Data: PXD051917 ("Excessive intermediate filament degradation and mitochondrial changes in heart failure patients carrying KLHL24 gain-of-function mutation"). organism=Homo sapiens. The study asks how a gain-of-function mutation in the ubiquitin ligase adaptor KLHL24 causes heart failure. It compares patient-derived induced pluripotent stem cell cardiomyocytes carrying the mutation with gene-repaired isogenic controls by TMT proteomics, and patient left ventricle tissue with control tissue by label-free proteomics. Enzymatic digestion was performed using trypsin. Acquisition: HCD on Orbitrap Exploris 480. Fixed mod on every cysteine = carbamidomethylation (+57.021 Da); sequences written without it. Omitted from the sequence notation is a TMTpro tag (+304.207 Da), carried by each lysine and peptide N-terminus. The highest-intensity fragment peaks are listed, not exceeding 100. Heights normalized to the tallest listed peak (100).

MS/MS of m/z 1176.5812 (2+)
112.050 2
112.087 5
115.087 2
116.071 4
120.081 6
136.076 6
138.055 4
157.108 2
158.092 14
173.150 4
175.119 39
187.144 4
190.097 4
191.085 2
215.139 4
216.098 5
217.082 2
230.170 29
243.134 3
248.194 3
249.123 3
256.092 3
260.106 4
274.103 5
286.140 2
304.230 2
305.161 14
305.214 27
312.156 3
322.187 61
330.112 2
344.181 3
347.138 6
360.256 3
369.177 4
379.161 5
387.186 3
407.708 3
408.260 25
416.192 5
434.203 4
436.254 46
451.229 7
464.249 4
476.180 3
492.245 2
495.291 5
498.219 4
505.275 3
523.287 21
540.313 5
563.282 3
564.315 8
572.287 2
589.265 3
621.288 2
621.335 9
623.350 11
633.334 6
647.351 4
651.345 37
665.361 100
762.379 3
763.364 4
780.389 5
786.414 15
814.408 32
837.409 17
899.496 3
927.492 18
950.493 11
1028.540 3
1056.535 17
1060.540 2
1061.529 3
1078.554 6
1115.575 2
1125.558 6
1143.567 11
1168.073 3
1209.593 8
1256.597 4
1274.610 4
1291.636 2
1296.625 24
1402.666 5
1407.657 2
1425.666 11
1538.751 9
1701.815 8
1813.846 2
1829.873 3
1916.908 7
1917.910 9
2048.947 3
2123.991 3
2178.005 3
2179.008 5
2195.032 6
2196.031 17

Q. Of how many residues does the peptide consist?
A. Residues: 17.

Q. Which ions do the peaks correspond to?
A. 112.087 is imm. R-NH3; 120.081 is imm. F; 136.076 is imm. Y; 157.108 is y1-H2O; 158.092 is y1-NH3; 175.119 is y1; 187.144 is int TI-CO; 215.139 is int TI; 216.098 is int SQ; 217.082 is int ES; 243.134 is int LE; 256.092 is int GDT-H2O; 260.106 is int MQ; 274.103 is int GDT; 286.140 is int IGD; 305.161 is y2-NH3; 305.214 is intact tag; 322.187 is y2; 344.181 is int TIE; 347.138 is int SMQ; 379.161 is int SQY; 387.186 is int IGDT; 408.260 is a1; 434.203 is y3-NH3; 436.254 is b1; 451.229 is y3; 476.180 is int ESMQ; 492.245 is int SQYL; 495.291 is a2; 505.275 is b2-H2O; 523.287 is b2; 564.315 is y4; 623.350 is a3; 633.334 is b3-H2O; 647.351 is y5-H2O; 651.345 is b3; 665.361 is y5; 762.379 is y6-H2O; 763.364 is y6-NH3; 780.389 is y6; 786.414 is a4; 814.408 is b4; 837.409 is y7; 899.496 is a5; 927.492 is b5; 950.493 is y8; 1028.540 is a6; 1056.535 is b6; 1060.540 is y9-H2O; 1061.529 is y9-NH3; 1078.554 is y9; 1115.575 is a7; 1125.558 is b7-H2O; 1143.567 is b7; 1168.073 is p-NH3^2; 1209.593 is y10; 1256.597 is b8-H2O; 1274.610 is b8; 1296.625 is y11; 1402.666 is b9; 1407.657 is y12-H2O; 1425.666 is y12; 1538.751 is y13; 1701.815 is y14; 1829.873 is y15; 1916.908 is y16; 1917.910 is y16 iso1

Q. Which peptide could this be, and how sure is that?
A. MSQYLESMQIGDTIEFR [almost certain, 99%]

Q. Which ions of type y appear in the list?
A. y1, y2, y3, y4, y5, y6, y7, y8, y9, y10, y11, y12, y13, y14, y15 and y16.

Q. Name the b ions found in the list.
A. b1, b2, b3, b4, b5, b6, b7, b8 and b9.

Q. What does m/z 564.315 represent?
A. At m/z 564.315: y4, corresponding to the last 4 residues (IEFR), charge 1+.